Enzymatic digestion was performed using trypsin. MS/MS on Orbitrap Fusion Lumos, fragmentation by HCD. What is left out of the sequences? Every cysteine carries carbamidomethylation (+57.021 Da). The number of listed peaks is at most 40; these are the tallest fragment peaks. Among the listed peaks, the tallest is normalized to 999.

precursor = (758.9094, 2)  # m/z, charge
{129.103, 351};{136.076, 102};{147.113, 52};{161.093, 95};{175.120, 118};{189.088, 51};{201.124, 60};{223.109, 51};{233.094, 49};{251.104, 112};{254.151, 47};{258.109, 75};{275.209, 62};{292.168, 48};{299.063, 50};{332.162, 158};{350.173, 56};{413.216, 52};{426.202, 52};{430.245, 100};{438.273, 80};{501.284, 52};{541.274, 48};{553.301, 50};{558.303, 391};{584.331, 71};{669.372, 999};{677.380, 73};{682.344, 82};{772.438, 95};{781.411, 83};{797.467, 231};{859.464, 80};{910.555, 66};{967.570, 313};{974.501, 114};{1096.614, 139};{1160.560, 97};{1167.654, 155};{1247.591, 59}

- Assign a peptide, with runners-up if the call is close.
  {"YSVAEGLKPAAPSAR": 0.99}

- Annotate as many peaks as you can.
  {"y_7": 669.37, "y_10": 967.57, "y_8": 797.47, "b_3-H2O": 332.16, "y_12": 1167.65, "y_11": 1096.61, "y_1": 175.12, "b_2": 251.10, "Imm-Y": 136.08, "y_4": 430.25, "internal AEG": 258.11, "y_14 2+": 677.38, "y_12 2+": 584.33, "y_9": 910.56, "b_3": 350.17, "y_4-NH3": 413.22, "y_5": 501.28, "a_2": 223.11, "b_2-H2O": 233.09}